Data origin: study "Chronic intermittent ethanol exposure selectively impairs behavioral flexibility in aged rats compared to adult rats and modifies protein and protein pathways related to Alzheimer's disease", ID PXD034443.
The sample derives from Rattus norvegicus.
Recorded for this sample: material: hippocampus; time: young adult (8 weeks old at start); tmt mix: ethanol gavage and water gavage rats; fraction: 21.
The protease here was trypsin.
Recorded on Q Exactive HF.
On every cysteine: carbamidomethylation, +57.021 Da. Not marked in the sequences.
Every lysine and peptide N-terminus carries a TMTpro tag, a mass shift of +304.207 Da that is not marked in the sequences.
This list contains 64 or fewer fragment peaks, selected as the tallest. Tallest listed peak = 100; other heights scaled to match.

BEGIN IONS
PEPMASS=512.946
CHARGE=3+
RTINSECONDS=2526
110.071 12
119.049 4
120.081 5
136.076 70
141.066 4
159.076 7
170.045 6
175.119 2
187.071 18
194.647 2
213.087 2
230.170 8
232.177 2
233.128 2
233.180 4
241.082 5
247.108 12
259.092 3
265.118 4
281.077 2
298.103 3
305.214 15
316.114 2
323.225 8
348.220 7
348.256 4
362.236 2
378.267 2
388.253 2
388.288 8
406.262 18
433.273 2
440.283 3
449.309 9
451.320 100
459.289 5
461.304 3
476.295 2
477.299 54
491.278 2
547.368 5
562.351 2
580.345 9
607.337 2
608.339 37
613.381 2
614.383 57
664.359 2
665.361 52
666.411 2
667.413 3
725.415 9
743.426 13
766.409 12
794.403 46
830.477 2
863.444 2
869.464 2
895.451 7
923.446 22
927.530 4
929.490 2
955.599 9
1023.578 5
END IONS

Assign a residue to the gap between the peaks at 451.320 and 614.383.
The peaks are 163.063 apart, matching tyrosine (Y) with residue mass 163.063.

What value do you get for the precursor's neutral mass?
From (m/z − 1.00728) × 3 we get 1535.816 Da.

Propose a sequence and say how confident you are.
{"TAMGEEYK": "high, 99%"}

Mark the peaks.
{"Y immonium": 136.08, "internal GE-CO": 159.08, "internal GE": 187.07, "internal EE-H2O": 241.08, "internal EE": 259.09, "internal GEE-H2O": 298.10, "whole tag": 305.21, "internal GEE": 316.11, "a1": 378.27, "b1": 406.26, "a2": 449.31, "y1": 451.32, "b2-H2O": 459.29, "b2": 477.30, "a3": 580.35, "b3": 608.34, "y2": 614.38, "b4": 665.36, "y3-H2O": 725.42, "y3": 743.43, "a5": 766.41, "b5": 794.40, "a6": 895.45, "b6": 923.45, "y5": 929.49}

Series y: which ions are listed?
y1, y2, y3 and y5.

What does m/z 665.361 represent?
The ion b4 gives the peak at m/z 665.361; it corresponds to the first 4 residues (TAMG), charge 1+.

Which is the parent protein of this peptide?
Tryptophan--tRNA ligase, cytoplasmic (Wars1, Q6P7B0), residues 56 to 63; it is shared, with other genes numbering 1.

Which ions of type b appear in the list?
b1, b2, b3, b4, b5 and b6.